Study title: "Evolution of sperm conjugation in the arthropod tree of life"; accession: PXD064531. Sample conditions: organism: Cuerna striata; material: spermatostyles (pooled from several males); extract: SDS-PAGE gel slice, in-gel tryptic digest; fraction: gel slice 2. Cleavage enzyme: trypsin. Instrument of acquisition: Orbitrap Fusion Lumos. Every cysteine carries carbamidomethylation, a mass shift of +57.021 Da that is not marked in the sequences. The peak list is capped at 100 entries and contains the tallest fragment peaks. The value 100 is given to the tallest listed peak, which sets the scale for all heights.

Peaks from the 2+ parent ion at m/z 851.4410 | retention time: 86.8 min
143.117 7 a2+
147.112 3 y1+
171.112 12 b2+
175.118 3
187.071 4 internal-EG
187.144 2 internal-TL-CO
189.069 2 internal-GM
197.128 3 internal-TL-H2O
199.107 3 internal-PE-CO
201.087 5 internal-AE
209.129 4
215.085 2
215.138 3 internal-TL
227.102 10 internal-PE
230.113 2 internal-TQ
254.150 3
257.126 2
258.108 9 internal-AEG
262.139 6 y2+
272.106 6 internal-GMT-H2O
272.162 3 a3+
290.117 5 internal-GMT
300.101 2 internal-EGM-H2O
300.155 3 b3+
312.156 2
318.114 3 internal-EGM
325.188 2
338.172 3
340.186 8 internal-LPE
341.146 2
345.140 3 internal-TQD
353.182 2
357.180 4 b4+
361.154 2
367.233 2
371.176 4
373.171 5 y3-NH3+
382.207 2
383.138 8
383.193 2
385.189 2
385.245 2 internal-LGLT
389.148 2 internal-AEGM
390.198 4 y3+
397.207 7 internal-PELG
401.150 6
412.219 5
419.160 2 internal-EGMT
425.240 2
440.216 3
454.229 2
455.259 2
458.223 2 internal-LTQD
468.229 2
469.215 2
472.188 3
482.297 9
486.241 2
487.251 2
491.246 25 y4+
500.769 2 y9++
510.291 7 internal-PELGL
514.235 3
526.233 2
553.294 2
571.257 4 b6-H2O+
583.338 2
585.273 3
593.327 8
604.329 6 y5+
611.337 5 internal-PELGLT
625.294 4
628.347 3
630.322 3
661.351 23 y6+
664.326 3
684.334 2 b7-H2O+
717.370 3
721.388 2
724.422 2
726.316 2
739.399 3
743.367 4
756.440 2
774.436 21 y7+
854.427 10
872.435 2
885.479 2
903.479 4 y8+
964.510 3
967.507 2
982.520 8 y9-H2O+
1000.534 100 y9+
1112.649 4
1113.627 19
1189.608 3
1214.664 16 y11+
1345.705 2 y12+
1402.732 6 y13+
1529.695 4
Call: VAEGMTLPELGLTQDK [99%]
Modified residues: none
Formula: C73H124N18O26S
Monoisotopic mass: 1700.8655 Da
Explained intensity: 66%
Bond coverage: 13 of 15
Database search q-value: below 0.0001
Precursor neutral mass: 1700.867 Da